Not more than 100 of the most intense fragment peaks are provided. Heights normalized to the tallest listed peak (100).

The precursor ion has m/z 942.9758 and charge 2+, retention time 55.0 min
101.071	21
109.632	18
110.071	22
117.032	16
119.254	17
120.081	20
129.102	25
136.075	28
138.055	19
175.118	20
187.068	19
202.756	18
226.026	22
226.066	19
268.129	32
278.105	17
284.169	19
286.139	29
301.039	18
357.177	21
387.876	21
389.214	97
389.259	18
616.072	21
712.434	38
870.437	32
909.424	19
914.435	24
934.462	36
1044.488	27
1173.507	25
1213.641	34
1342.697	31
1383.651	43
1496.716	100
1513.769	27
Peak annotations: y2 389.21, y5 712.43, y9 1213.64, y10 1342.70, b3 357.18, b9 1173.51, b11 1383.65, b12 1496.72, precursor-NH3^2+ 934.46, immonium Q 101.07
Peptide: LDQWEESREPLLK(+114.04)Q, high
Mods: a diglycine remnant of ubiquitin on K13; Formula: C82H129N23O28; Theoretical neutral mass: 1883.9377 Da; Error: -0.4 ppm; Matched intensity: 44%; Bonds covered: 6 of 13; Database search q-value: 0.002; Observed mass: 1883.937 Da

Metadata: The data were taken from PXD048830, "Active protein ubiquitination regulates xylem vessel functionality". Organism(s): Arabidopsis thaliana. Experimental condition: material: seedling; treatment: dexamethasone (DEX); dose: 10 uM; time: 6 h; medium: Murashige and Skoog medium; extract: ubiquitin remnant (K-ε-GG) peptide immunoprecipitation. Digest: trypsin. Instrument: Q Exactive Plus (fragmentation by HCD).